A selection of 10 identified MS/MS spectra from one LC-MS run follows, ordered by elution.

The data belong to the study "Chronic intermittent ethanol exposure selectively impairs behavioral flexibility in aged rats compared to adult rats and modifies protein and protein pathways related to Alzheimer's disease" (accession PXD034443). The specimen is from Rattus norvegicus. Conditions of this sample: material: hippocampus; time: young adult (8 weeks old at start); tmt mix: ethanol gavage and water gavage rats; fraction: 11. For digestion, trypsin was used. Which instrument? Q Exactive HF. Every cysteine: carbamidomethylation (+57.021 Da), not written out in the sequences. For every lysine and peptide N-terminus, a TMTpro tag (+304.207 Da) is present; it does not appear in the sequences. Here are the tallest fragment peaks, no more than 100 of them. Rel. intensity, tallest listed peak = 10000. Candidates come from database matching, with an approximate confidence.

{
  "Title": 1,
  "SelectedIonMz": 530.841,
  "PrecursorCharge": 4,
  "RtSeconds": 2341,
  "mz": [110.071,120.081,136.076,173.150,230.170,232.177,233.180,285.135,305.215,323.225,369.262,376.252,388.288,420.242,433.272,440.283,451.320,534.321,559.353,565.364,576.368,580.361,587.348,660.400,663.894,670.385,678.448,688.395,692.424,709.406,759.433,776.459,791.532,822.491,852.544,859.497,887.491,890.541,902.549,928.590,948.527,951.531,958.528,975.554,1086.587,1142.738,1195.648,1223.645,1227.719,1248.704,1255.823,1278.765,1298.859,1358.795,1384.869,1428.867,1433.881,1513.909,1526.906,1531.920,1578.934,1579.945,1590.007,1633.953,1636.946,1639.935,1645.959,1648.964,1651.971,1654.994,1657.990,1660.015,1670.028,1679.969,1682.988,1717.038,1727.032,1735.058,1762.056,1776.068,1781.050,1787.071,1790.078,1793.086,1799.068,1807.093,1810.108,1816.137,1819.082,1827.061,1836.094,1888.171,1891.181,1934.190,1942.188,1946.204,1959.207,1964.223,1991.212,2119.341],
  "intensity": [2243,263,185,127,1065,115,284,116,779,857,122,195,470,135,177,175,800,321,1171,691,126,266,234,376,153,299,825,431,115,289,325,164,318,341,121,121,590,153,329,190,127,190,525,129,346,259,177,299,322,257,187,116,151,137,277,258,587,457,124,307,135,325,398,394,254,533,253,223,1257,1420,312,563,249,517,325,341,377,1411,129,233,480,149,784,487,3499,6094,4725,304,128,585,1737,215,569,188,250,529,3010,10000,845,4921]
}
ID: KKELEEK [strong]
Observed mass: 2119.335 Da
Labelled peaks: 451.320 y1; 580.361 y2; 709.406 y3; 822.491 y4; 951.531 y5; 692.424 y6^2+; 369.262 b1^2+; 1298.859 b3; 1670.028 b6; 305.215 whole tag

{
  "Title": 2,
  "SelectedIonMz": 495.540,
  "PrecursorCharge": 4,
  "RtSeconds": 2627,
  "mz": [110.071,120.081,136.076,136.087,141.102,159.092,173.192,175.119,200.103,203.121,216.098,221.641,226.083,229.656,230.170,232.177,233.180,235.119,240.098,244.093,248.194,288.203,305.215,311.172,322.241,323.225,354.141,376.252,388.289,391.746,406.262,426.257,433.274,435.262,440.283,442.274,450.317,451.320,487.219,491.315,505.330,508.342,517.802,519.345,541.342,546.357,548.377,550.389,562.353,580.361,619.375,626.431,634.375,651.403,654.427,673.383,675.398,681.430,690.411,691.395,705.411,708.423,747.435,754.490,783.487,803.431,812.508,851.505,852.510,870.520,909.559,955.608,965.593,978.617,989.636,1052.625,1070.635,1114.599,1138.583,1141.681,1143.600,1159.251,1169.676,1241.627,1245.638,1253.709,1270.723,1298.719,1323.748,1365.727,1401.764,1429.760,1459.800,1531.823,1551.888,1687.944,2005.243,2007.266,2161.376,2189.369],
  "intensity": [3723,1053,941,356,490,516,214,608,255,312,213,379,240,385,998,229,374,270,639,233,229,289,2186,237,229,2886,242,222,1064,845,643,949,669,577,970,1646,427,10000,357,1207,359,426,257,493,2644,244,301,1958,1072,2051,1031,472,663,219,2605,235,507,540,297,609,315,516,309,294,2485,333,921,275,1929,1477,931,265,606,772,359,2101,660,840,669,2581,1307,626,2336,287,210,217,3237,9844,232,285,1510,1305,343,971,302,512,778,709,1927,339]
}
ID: TIHRPPYEMVK [very strong]
Observed mass: 1978.131 Da
Labelled peaks: 451.320 y1; 550.389 y2; 681.430 y3; 1323.748 y8; 406.262 b1; 519.345 b2; 812.508 b4; 909.559 b5; 1169.676 b7; 1298.719 b8; 1429.760 b9; 1141.681 a7; 1270.723 a8; 1401.764 a9; 487.219 PPYE internal; 110.071 immonium H; 136.076 immonium Y; 305.215 whole tag

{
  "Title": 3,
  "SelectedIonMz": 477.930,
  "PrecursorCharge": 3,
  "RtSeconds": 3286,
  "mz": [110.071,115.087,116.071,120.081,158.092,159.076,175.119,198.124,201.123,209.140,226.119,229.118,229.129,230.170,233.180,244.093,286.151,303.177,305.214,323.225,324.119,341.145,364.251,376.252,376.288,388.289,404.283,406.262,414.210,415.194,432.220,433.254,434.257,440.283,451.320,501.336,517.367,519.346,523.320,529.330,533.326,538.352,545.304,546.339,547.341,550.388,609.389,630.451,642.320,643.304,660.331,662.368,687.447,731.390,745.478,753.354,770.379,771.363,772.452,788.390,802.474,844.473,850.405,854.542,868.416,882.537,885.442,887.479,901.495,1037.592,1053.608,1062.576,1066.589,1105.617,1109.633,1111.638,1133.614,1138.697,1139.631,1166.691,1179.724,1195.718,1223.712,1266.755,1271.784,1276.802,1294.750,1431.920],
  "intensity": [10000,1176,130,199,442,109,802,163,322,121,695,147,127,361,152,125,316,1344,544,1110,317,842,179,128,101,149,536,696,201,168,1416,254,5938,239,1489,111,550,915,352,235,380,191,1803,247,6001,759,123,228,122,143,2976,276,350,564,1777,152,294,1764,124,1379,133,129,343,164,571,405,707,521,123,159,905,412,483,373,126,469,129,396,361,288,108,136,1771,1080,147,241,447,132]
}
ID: ELPQDLEGAR [very strong]
Observed mass: 1430.768 Da
Labelled peaks: 175.119 y1; 303.177 y3; 432.220 y4; 545.304 y5; 660.331 y6; 788.390 y7; 885.442 y8; 434.257 b1; 547.341 b2; 772.452 b4; 887.479 b5; 158.092 y1-17; 229.129 y2-17; 286.151 y3-17; 414.210 y4-18; 415.194 y4-17; 642.320 y6-18; 643.304 y6-17; 770.379 y7-18; 771.363 y7-17; 868.416 y8-17; 529.330 b2-18; 406.262 a1; 519.346 a2; 198.124 PQ-28 internal; 201.123 DL-28 internal; 226.119 PQ internal; 229.118 DL internal; 244.093 QD internal; 341.145 PQD internal; 305.214 whole tag

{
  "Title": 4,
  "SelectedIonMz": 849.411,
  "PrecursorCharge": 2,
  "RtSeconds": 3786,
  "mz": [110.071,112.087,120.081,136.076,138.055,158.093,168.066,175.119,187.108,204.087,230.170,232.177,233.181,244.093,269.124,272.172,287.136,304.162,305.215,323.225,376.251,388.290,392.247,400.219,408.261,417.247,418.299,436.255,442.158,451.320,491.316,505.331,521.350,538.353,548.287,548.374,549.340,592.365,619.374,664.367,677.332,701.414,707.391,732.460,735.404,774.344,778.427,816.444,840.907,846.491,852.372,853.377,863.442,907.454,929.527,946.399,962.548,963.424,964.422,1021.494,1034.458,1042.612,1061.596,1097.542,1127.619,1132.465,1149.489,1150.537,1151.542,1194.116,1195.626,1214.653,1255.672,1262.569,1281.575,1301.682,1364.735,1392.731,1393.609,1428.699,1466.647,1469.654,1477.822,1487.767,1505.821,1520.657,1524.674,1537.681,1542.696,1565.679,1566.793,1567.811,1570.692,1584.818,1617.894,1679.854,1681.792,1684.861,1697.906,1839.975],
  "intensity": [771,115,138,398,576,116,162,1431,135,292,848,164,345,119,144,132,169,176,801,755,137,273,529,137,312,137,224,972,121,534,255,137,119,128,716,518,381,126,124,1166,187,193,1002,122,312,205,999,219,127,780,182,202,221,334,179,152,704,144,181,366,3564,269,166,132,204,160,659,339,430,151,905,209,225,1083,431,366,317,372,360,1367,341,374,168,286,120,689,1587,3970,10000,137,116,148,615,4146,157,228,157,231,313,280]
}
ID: MLDADGNEMIER [very strong]
Observed mass: 1696.807 Da
Labelled peaks: 175.119 y1; 304.162 y2; 417.247 y3; 548.287 y4; 677.332 y5; 963.424 y8; 1034.458 y9; 1149.489 y10; 1262.569 y11; 436.255 b1; 549.340 b2; 664.367 b3; 735.404 b4; 907.454 b6; 1021.494 b7; 1150.537 b8; 1281.575 b9; 158.093 y1-17; 287.136 y2-17; 400.219 y3-17; 774.344 y6-17; 946.399 y8-17; 1132.465 y10-17; 408.261 a1; 521.350 a2; 840.907 parent-17^2+; 244.093 ADG internal; 112.087 immonium R-17; 305.215 whole tag; 1151.542 b8 iso1

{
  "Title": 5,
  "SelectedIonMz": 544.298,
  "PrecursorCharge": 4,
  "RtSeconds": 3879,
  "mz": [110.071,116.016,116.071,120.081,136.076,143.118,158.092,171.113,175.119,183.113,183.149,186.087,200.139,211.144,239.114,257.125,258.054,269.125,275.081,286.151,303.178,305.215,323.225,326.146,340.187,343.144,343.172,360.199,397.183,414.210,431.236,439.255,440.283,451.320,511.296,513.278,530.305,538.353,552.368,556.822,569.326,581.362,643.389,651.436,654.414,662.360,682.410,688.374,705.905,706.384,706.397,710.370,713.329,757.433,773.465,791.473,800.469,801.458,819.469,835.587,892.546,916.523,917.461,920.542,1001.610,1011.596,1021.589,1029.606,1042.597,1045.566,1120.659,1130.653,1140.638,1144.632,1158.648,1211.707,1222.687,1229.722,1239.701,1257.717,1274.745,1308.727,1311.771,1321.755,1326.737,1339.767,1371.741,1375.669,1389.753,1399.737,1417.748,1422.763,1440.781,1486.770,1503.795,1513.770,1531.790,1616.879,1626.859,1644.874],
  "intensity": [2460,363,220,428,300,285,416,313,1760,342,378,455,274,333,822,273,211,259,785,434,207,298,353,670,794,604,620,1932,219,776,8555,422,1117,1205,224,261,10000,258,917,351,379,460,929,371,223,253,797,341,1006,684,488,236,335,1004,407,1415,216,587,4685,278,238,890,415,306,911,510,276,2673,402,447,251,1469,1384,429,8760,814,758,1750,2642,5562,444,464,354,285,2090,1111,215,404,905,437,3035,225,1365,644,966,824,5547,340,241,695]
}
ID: HTYLPLEVCNIVAGQR [very strong]
Observed mass: 2173.163 Da
Labelled peaks: 175.119 y1; 303.178 y2; 360.199 y3; 431.236 y4; 530.305 y5; 643.389 y6; 757.433 y7; 917.461 y8; 706.384 b3; 819.469 b4; 916.523 b5; 1029.606 b6; 1158.648 b7; 1257.717 b8; 1417.748 b9; 1531.790 b10; 1644.874 b11; 158.092 y1-17; 286.151 y2-17; 343.172 y3-17; 414.210 y4-17; 513.278 y5-17; 688.374 b3-18; 801.458 b4-18; 1011.596 b6-18; 1140.638 b7-18; 1239.701 b8-18; 1399.737 b9-18; 1513.770 b10-18; 1626.859 b11-18; 791.473 a4; 1001.610 a6; 1130.653 a7; 1229.722 a8; 1389.753 a9; 1503.795 a10; 1616.879 a11; 143.118 VA-28 internal; 171.113 VA internal; 183.149 LP-28 internal; 186.087 GQ internal; 211.144 LP internal; 257.125 AGQ internal; 275.081 CN internal; 340.187 PLE internal; 439.255 PLEV internal; 713.329 PLEVCN internal; 110.071 immonium H; 136.076 immonium Y; 305.215 whole tag

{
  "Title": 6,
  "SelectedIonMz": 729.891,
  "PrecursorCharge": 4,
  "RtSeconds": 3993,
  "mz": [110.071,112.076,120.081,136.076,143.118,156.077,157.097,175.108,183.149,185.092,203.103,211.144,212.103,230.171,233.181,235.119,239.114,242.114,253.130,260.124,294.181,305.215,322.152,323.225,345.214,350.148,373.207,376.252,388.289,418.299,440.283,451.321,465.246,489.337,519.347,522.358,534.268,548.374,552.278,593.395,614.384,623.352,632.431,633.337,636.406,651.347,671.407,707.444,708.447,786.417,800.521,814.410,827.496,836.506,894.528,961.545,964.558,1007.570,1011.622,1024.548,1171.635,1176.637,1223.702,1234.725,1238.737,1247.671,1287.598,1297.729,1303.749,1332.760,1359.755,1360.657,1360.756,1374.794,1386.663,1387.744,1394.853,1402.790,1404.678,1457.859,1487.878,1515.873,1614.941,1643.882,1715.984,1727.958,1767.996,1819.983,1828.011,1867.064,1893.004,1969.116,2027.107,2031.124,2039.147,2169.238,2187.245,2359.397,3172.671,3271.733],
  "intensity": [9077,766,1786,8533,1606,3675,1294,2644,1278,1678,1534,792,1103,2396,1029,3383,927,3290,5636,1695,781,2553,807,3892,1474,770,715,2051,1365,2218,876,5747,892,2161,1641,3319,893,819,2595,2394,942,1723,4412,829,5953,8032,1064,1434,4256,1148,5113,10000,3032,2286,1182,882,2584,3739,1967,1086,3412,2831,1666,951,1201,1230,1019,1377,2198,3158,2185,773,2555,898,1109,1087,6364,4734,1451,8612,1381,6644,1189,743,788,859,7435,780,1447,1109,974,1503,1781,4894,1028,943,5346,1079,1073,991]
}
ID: CSVYPLTFDKNENM[Oxidation]AAK [very strong]
Observed mass: 2915.535 Da
Labelled peaks: 451.321 y1; 522.358 y2; 593.395 y3; 1893.004 y11; 465.246 b1; 552.278 b2; 651.347 b3; 814.410 b4; 1024.548 b6; 1819.983 b10; 1727.958 y10-64; 2039.147 y13-64; 534.268 b2-18; 633.337 b3-18; 623.352 a3; 786.417 a4; 120.081 immonium F; 136.076 immonium Y; 305.215 whole tag

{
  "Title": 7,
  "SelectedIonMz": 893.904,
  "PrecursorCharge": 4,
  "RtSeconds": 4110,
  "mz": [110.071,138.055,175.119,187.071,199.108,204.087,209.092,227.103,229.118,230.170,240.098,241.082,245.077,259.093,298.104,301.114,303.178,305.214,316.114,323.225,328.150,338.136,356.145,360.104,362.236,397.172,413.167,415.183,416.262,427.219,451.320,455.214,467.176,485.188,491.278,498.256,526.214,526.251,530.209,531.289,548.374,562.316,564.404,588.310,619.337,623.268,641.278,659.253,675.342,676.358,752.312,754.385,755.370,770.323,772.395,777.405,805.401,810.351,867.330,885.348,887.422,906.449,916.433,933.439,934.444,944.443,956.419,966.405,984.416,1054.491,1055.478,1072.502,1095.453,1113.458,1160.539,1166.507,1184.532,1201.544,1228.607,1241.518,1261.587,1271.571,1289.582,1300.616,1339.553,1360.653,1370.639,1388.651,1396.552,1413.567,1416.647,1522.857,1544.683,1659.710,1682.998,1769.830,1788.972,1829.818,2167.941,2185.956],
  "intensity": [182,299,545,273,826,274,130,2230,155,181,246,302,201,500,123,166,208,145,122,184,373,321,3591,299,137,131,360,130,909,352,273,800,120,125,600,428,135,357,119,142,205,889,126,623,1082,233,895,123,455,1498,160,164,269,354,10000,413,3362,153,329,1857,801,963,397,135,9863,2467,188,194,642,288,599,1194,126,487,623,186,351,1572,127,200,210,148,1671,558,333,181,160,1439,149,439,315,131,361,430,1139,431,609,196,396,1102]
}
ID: GEAGGEEPEEVPEEGLDEDVEQGDPSGDLQR [very strong]
Observed mass: 3571.587 Da
Labelled peaks: 175.119 y1; 303.178 y2; 416.262 y3; 531.289 y4; 588.310 y5; 675.342 y6; 772.395 y7; 887.422 y8; 944.443 y9; 1072.502 y10; 1201.544 y11; 1300.616 y12; 1544.683 y14; 1659.710 y15; 1829.818 y17; 362.236 b1; 491.278 b2; 562.316 b3; 619.337 b4; 676.358 b5; 805.401 b6; 934.444 b7; 1160.539 b9; 1289.582 b10; 1388.651 b11; 754.385 y7-18; 755.370 y7-17; 1054.491 y10-18; 1055.478 y10-17; 2167.941 y20-17; 916.433 b7-18; 1370.639 b11-18; 777.405 a6; 906.449 a7; 1261.587 a10; 1360.653 a11; 187.071 GE internal; 199.108 EP-28 internal; 209.092 EP-18 internal; 227.103 EP internal; 229.118 EV internal; 241.082 EE-18 internal; 245.077 DE internal; 259.093 EE internal; 298.104 GEE-18 internal; 301.114 QGD internal; 316.114 GEE internal; 338.136 EEP-18 internal; 356.145 EEP internal; 360.104 DED internal; 413.167 GEEP internal; 415.183 EGLD internal; 455.214 PEEV internal; 485.188 EEPE internal; 526.251 PEEGL internal; 641.278 PEEGLD internal; 305.214 whole tag

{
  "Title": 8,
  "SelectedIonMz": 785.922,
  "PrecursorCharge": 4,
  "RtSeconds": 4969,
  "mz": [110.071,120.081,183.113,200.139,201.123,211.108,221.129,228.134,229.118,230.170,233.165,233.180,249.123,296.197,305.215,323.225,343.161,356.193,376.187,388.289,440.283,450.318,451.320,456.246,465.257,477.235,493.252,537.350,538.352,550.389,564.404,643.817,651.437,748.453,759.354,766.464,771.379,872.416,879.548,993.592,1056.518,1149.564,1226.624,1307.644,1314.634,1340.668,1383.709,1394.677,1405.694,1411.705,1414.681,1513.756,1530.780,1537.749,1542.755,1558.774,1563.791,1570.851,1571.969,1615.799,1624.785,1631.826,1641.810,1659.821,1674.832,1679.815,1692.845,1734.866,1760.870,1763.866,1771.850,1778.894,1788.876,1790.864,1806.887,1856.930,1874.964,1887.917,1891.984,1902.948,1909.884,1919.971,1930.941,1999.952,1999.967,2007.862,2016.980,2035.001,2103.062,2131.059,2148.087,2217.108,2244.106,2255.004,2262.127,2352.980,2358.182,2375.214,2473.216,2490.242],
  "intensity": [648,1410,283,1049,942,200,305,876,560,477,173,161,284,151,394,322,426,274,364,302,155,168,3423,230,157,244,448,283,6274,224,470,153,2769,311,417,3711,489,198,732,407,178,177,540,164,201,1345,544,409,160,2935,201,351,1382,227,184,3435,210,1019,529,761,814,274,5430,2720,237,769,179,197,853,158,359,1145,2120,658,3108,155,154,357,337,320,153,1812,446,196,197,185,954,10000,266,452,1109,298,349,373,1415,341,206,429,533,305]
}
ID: NLQHHEYNAFTFLDLNLDLSK [very strong]
Observed mass: 3139.659 Da
Labelled peaks: 451.320 y1; 538.352 y2; 651.437 y3; 766.464 y4; 879.548 y5; 993.592 y6; 1226.624 b7; 1340.668 b8; 1411.705 b9; 1558.774 b10; 1659.821 b11; 1806.887 b12; 1919.971 b13; 2035.001 b14; 2148.087 b15; 2262.127 b16; 2375.214 b17; 2490.242 b18; 748.453 y4-18; 1394.677 b9-17; 771.379 b10-17^2+; 1641.810 b11-18; 1788.876 b12-18; 1902.948 b13-17; 2016.980 b14-18; 2131.059 b15-17; 2244.106 b16-18; 2358.182 b17-17; 2473.216 b18-17; 1383.709 a9; 1530.780 a10; 1631.826 a11; 1778.894 a12; 1891.984 a13; 183.113 LS-18 internal; 200.139 LN-28 internal; 201.123 LS internal; 221.129 FT-28 internal; 228.134 LN internal; 229.118 LD internal; 249.123 FT internal; 343.161 DLN internal; 376.187 FLD internal; 456.246 LDLN internal; 477.235 TFLD internal; 110.071 immonium H; 120.081 immonium F; 305.215 whole tag

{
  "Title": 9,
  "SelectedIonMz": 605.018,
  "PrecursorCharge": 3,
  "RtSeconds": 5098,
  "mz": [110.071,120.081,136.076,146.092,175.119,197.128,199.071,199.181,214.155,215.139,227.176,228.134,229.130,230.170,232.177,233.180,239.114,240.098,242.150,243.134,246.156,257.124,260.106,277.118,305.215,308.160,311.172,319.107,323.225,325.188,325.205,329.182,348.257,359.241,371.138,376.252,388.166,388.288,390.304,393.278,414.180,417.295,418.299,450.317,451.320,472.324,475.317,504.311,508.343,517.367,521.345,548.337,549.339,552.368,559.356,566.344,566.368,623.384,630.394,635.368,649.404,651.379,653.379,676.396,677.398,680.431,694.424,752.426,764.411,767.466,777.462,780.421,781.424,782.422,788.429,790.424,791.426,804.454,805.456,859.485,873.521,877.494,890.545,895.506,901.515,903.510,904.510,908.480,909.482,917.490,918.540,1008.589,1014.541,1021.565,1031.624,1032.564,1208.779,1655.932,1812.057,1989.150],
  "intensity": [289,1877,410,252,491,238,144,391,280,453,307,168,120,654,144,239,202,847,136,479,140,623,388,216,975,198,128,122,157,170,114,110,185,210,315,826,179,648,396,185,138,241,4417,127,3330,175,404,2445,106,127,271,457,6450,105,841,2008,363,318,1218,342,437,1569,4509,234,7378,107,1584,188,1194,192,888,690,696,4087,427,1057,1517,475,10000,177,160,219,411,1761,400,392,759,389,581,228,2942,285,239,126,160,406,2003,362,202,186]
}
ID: LMQQLLESDK [very strong]
Observed mass: 1812.032 Da
Labelled peaks: 451.320 y1; 566.344 y2; 653.379 y3; 782.422 y4; 895.506 y5; 1008.589 y6; 418.299 b1; 549.339 b2; 677.398 b3; 805.456 b4; 918.540 b5; 1031.624 b6; 548.337 y2-18; 635.368 y3-18; 764.411 y4-18; 877.494 y5-18; 788.429 b4-17; 901.515 b5-17; 390.304 a1; 521.345 a2; 649.404 a3; 777.462 a4; 890.545 a5; 199.181 LL-28 internal; 214.155 QL-28 internal; 215.139 LE-28 internal; 227.176 LL internal; 229.130 QQ-28 internal; 242.150 QL internal; 243.134 LE internal; 257.124 QQ internal; 260.106 MQ internal; 388.166 MQQ internal; 305.215 whole tag
Probably co-isolated: AQFEQLCASLLAR, charge 3, m/z 604.33; its peaks: 175.119 y1; 246.156 y2; 359.241 y3; 472.324 y4; 504.311 b2; 559.356 y5; 630.394 y6; 651.379 b3; 780.421 b4; 790.424 y7; 903.510 y8; 908.480 b5; 1021.565 b6

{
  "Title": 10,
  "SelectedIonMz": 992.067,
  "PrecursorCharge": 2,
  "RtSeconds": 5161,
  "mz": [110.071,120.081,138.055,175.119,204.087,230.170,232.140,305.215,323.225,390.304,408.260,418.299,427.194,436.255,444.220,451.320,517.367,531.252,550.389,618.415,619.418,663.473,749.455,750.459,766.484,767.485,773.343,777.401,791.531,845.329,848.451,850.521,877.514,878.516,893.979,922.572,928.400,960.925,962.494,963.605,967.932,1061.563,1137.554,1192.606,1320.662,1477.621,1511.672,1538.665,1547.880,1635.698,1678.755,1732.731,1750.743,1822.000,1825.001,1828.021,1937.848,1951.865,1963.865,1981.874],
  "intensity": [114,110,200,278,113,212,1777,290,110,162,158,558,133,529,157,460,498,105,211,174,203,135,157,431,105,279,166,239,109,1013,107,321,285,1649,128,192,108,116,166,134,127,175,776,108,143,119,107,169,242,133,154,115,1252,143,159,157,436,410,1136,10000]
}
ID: MPESVNVMQIVK [strong]
Observed mass: 1982.119 Da
Labelled peaks: 451.320 y1; 550.389 y2; 663.473 y3; 791.531 y4; 922.572 y5; 1547.880 y11; 436.255 b1; 848.451 b5; 962.494 b6; 1061.563 b7; 1192.606 b8; 1320.662 b9; 408.260 a1; 305.215 whole tag